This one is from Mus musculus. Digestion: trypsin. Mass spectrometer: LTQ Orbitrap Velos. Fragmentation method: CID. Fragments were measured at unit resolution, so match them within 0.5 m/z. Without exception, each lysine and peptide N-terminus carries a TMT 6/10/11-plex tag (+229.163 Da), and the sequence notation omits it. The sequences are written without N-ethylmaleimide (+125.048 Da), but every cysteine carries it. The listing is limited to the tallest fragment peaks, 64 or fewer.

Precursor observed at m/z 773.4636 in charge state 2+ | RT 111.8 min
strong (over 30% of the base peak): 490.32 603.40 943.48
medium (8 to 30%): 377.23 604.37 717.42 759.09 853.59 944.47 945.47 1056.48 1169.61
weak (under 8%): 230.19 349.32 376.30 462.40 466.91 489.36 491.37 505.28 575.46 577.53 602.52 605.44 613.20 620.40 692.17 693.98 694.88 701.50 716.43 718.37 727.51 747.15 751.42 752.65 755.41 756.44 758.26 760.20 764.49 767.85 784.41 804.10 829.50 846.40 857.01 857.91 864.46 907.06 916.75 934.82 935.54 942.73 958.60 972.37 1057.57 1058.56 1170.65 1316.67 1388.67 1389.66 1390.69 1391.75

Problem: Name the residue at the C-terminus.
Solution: The residue is lysine (K).

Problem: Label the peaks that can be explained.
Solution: y1 +K at 376.30, y2 +C at 604.37, y3 +L at 717.42, y5 +PE at 943.48, y6 +I at 1056.48, y7 +L at 1169.61, b1 +F at 377.23, b2 +L at 490.32, b3 +I at 603.40, b5 +PE at 829.50, b6 +L at 942.73, b7 +C at 1170.65, a1 at 349.32, a2 at 462.40, a3 at 575.46, prec-H2O^2 at 764.49, b2 iso1 at 491.37, y2 iso1 at 605.44, y3 iso1 at 718.37, y5 iso1 at 944.47, y6 iso1 at 1057.57

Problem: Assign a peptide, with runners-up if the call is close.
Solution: FLIPELCK
Assignment confidence: 99%
Not ruled out: none close

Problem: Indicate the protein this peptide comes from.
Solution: Methylthioribulose-1-phosphate dehydratase (Apip, Q9WVQ5), residues 25 to 32.